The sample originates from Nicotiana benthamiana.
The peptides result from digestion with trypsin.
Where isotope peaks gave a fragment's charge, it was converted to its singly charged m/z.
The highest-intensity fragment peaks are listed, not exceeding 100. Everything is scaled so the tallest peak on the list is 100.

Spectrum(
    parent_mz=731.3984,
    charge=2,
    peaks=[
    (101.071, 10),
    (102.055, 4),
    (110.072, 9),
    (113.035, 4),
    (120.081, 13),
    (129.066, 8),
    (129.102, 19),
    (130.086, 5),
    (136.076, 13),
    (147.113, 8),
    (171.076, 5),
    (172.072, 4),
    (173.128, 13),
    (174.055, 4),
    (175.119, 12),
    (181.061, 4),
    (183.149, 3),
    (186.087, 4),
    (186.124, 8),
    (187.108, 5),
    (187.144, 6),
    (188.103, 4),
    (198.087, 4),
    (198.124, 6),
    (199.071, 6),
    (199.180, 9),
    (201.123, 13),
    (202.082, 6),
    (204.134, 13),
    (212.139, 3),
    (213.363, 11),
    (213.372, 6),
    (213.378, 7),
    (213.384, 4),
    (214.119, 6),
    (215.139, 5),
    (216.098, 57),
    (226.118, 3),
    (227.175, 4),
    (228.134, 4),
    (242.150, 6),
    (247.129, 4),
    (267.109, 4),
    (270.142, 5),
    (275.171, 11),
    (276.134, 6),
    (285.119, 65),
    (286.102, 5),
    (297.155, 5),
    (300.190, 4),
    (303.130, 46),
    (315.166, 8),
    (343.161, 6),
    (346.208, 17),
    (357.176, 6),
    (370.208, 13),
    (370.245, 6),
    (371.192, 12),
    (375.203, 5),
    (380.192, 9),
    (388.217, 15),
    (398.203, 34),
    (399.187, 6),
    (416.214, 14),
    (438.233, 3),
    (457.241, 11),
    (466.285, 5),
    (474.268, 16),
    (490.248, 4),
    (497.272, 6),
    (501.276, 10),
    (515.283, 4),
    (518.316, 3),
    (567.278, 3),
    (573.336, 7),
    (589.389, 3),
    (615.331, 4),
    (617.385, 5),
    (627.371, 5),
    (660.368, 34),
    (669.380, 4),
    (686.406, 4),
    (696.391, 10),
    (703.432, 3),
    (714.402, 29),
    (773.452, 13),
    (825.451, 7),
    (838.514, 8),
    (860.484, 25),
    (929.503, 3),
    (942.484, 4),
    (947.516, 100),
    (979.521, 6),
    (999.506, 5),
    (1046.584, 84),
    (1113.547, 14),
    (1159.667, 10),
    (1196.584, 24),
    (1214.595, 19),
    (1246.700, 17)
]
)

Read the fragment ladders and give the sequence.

Precursor m/z 731.3984 at 2+ works out to 1460.782 Da neutral mass.

Beginning at water plus a proton (19.018), read the y ions from the C-terminus:
y1 147.113: +128.095 = K
y2 204.134: +57.021 = G
y3 275.171: +71.037 = A
y4 346.208: +71.037 = A
y5 474.268: +128.060 = Q
y6 573.336: +99.068 = V
y7 660.368: +87.032 = S
y8 773.452: +113.084 = L/I
y9 860.484: +87.032 = S
y10 947.516: +87.032 = S
y11 1046.584: +99.068 = V
y12 1159.667: +113.083 = L/I
y13 1246.700: +87.033 = S
Intact peptide (MH+) less the final y ion: 215.09 = perhaps N + T, or Q + S (order unknown)

We read the b series from the N-terminus, starting from a proton (1.007):
b2 216.098: +215.091 = perhaps N + T, or Q + S (order unknown)
b3 303.130: +87.032 = S
b4 416.214: +113.084 = L/I
b5 515.283: +99.069 = V

That gives [215.091]SLVSSLSVQAAGK; these steps do not settle the rest. I and L are not distinguished.

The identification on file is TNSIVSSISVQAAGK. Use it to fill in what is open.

215.091 = TN (calculated 215.091)
Whole peptide: calculated 1460.783 Da, measured 1460.782.

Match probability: 0.99
Assignments: 947.52 = y10, 1046.58 = y11, 285.12 = b3-H2O, 216.10 = b2, 303.13 = b3, 398.20 = b4-H2O, 660.37 = y7, 860.48 = y9, 129.10 = y1-H2O, 346.21 = y4, 1246.70 = y13, 474.27 = y5, 388.22 = a4, 416.21 = b4, 201.12 = internal SI, 773.45 = y8, 204.13 = y2, 173.13 = internal SI-CO, 370.21 = internal VQAA, 457.24 = y5-NH3, 275.17 = y3, 101.07 = Q immonium, 1159.67 = y12, 129.07 = internal AG, 147.11 = y1, 315.17 = internal NSI, 186.12 = y2-H2O, 573.34 = y6, 399.19 = b4-NH3, 497.27 = b5-H2O, 202.08 = internal NS, 199.07 = b2-NH3, 187.11 = y2-NH3, 286.10 = b3-NH3, 130.09 = y1-NH3, 297.16 = internal NSI-H2O, 198.09 = b2-H2O, 188.10 = a2, 515.28 = b5, 228.13 = internal VQ, 300.19 = internal SIV, 929.50 = y10-H2O